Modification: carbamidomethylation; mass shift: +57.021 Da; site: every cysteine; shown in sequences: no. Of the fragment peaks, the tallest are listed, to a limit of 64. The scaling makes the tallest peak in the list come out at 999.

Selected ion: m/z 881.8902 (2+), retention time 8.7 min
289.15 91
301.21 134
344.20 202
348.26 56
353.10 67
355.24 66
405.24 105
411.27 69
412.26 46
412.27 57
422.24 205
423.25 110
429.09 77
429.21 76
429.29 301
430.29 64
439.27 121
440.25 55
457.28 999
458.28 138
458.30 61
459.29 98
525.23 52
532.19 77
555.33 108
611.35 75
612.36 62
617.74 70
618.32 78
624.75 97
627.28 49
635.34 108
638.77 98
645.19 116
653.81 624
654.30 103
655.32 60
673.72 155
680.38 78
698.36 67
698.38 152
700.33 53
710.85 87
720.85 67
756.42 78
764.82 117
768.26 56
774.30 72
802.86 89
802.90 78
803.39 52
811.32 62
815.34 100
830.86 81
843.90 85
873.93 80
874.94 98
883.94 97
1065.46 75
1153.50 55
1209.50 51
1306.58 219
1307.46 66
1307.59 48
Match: SAQGLPGSGEDETTGNDK (prob. 0.99)
Monoisotopic mass: 1761.7653 Da
Cleavages seen: 7 of 17
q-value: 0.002
Taxon: Saccharomyces cerevisiae
Observed mass: 1761.766 Da
Cleavage: one end was not made by the enzyme
Identified fragments: 635.34 is y6; 1065.46 is y10; 1209.50 is y12; 1306.58 is y13; 653.81 is y13^2+; 802.86 is y16^2+; 344.20 is b4; 457.28 is b5; 611.35 is b7; 698.38 is b8; 618.32 is y6-NH3; 439.27 is b5-H2O; 680.38 is b8-H2O; 429.29 is a5; 458.28 is b5 isotope; 1307.46 is y13 isotope

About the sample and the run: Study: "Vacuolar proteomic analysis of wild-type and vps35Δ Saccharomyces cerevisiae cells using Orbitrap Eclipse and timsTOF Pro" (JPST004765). This sample is of Saccharomyces cerevisiae origin. Label-free proteomics of vacuoles isolated from wild-type and vps35Δ (retromer-deficient) Saccharomyces cerevisiae BY4741 cells harvested at stationary phase. The aim is to identify retromer cargoes that accumulate on vacuoles when retromer fails and that promote vacuolar membrane curvature linked to lipid droplet degradation. The sample: strain: BY4741; material: isolated vacuoles; genotype: vps35 deletion; time: stationary phase. The digesting enzyme was trypsin. Fragment masses are of low resolution, good to about 0.5 m/z.